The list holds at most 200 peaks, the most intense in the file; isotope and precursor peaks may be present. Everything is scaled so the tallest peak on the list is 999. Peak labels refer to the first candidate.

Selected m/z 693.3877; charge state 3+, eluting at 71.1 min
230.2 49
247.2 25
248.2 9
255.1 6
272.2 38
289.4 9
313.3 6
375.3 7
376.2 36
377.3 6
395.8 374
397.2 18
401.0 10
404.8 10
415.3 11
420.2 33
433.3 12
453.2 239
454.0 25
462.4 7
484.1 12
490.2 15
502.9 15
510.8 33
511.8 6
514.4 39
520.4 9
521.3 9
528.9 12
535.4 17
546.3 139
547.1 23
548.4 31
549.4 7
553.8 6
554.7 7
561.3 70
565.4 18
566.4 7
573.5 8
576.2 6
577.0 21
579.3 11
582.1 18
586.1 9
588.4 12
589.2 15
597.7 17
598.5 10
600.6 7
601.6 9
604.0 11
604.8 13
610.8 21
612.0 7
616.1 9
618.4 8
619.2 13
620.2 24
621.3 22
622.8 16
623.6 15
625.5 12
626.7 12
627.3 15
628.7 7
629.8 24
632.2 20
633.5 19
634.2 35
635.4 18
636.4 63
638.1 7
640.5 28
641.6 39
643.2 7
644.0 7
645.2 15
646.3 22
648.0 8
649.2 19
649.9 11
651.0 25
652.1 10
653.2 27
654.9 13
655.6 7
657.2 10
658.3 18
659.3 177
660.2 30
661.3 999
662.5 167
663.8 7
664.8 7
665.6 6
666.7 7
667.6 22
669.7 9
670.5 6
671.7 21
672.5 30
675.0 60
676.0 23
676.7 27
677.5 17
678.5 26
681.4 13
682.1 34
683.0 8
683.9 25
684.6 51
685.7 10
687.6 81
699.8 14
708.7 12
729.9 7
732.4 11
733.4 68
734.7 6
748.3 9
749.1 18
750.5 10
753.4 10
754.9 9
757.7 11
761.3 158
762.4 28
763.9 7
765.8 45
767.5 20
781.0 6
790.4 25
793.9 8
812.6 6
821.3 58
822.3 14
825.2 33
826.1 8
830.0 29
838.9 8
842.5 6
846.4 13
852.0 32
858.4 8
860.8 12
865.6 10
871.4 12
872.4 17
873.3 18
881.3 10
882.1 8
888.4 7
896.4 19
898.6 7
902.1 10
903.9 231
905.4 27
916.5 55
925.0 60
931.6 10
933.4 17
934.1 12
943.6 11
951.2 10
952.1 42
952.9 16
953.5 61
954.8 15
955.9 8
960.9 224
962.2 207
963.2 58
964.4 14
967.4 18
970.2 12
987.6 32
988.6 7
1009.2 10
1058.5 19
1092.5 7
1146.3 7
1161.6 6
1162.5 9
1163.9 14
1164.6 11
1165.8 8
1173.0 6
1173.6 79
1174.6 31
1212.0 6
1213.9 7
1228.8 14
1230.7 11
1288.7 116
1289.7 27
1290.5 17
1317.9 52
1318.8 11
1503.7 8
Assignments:
376.2  y1+
377.3  y1+ 13C
395.8  y3++
420.2  b1+
453.2  y4++
546.3  y6++
548.4  b2+
549.4  b2+ 13C
610.8  y7++
659.3  y8++
687.6  prec-H2O+++
761.3  b4+
762.4  b4+ 13C
830.0  y11++
852.0  b11++
987.6  b6+
988.6  b6+ 13C
1173.6  b8+
1174.6  b8+ 13C
1288.7  b9+
1289.7  b9+ 13C
1317.9  y8+
1318.8  y8+ 13C
Possible peptides:
  [+229.1629]-W[+3.9949]QNVPEADDGK[+229.1629]K[+229.1629] (90%)
PTMs: a TMT 6/10/11-plex tag on the N-terminus, oxidation to kynurenine on W1, a TMT 6/10/11-plex tag on K11 and a TMT 6/10/11-plex tag on K12; Calculated mass: 2077.1413 Da; Bonds covered: 8 of 11; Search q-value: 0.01

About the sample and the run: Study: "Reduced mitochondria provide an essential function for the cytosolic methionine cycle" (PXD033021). The sample was sourced from Paratrimastix pyriformis. Recorded for this sample: material: cells; tmt channels: differential centrifugation subcellular fractions (LOPIT). The protease used was trypsin. MS/MS on Orbitrap Fusion, fragmentation by CID. Fragment masses are of low resolution, good to about 0.5 m/z.